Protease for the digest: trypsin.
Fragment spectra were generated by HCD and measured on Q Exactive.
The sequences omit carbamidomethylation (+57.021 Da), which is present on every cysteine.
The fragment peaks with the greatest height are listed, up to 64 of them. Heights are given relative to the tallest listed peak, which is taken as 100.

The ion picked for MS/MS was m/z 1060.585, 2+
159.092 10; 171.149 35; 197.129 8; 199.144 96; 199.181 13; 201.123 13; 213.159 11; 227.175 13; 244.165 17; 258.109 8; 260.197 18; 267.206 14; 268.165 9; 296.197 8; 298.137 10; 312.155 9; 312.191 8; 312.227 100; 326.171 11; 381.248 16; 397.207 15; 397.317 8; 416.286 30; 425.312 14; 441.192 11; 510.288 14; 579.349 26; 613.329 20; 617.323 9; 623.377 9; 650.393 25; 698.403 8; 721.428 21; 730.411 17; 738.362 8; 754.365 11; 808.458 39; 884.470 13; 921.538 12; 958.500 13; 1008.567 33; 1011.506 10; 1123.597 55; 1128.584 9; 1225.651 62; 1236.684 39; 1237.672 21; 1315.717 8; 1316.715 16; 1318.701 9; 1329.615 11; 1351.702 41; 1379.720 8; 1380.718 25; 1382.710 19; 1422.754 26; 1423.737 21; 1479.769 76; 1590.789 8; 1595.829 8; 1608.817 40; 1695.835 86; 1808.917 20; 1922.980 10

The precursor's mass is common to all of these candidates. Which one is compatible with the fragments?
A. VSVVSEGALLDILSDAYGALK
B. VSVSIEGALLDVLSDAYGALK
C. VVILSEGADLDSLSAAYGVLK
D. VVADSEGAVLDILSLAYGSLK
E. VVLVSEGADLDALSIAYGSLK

C fits best. Count the b and y ions that match: 1 for A, 1 for B, 21 for C, 2 for D and 4 for E.

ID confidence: 90%
Assignments: a2 (171.149), b2 (199.144), int. IL-CO (199.181), int. LS (201.123), int. VI (213.159), int. IL (227.175), int. EGA (258.109), y2 (260.197), b3 (312.227), a4 (397.317), y4 (416.286), b4 (425.312), y5 (579.349), b6-H2O (623.377), y6 (650.393), b7 (698.403), y7 (721.428), y8 (808.458), b9 (884.470), y9 (921.538), y10 (1008.567), y11 (1123.597), y12 (1236.684), y13 (1351.702), y14 (1422.754), y15 (1479.769), y16-H2O (1590.789), y16 (1608.817), y17 (1695.835), y18 (1808.917)